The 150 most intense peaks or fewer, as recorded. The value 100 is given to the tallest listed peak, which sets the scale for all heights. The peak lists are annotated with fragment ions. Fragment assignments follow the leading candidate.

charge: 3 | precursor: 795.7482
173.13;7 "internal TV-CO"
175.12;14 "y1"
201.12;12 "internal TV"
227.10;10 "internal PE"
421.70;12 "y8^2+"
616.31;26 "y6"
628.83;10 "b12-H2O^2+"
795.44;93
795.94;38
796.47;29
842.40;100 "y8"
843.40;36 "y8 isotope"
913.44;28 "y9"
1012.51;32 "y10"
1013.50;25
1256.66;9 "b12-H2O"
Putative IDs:
1) ILKEFGDADIATVVAPEASPADR (confidence 0.60)
Observed mass: 2384.223 Da

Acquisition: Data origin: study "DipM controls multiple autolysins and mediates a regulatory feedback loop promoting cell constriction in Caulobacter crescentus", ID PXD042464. Origin (species): Caulobacter vibrioides. The digesting enzyme was trypsin. Recorded with HCD fragmentation (instrument: Q Exactive Plus).